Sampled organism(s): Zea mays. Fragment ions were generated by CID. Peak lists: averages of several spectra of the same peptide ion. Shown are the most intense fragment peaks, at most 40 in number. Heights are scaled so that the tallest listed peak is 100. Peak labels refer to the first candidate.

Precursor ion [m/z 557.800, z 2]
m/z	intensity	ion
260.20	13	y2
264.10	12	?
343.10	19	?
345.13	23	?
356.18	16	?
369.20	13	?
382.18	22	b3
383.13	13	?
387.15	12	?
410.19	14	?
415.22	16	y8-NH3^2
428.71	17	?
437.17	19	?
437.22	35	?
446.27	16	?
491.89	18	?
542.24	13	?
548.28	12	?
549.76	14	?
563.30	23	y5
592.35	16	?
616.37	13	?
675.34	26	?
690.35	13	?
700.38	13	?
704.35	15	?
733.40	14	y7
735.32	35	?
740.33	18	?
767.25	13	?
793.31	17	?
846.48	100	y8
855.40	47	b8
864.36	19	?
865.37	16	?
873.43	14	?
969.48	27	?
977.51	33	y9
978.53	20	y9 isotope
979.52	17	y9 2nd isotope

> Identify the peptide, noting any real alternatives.
1) HMIAVSTN[Deamidated]LK: 99%

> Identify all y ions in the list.
y2, y5, y7, y8 and y9.

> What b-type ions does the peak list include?
b3 and b8.

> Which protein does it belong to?
Glucose-6-phosphate isomerase, cytosolic (PHI1, P49105), residues 243 to 252.